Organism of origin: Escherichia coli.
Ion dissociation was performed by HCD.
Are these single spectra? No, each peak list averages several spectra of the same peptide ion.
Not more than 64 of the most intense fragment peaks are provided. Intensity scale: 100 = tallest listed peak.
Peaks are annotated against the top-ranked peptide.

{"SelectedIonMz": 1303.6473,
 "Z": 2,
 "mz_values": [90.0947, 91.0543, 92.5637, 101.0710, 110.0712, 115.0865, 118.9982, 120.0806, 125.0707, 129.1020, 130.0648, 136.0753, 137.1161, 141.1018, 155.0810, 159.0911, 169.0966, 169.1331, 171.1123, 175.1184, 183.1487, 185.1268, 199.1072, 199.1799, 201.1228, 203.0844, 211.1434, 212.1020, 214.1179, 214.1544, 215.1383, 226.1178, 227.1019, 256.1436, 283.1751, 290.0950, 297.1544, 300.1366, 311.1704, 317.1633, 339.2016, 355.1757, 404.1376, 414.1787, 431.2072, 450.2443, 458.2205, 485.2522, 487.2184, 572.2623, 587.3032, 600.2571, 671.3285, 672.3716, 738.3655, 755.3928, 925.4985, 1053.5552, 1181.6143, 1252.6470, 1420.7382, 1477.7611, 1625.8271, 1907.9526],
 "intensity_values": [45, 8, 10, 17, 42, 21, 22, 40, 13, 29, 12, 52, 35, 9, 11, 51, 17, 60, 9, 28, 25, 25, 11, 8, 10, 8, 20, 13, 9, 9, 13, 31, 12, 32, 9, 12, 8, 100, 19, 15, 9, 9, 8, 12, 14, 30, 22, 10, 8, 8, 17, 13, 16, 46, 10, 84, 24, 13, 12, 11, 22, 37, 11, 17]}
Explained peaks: 101.0710 [Q immonium], 110.0712 [H immonium], 120.0806 [F immonium], 159.0911 [W immonium], 175.1184 [y1], 214.1179 [b3], 226.1178 [GPA internal], 283.1751 [a4], 297.1544 [GPAA internal], 300.1366 [PVC internal], 311.1704 [b4], 339.2016 [GLPA internal], 431.2072 [PWF internal], 450.2443 [y4], 587.3032 [y5], 738.3655 [y7-NH3], 755.3928 [y7], 925.4985 [y9], 1053.5552 [y10], 1181.6143 [y11], 1252.6470 [y12], 1420.7382 [y14], 1477.7611 [y15], 1907.9526 [y18]
Possible identities:
* GGVPVCWPWFGPAAQQGLPAHGFAR, near certain, 99%
Modified residues: none
Molecular formula: C123H172N34O28S
Theoretical neutral mass: 2605.2801 Da
Matched intensity: 47%
Bonds covered: 13 of 24
Protein's organism: Escherichia coli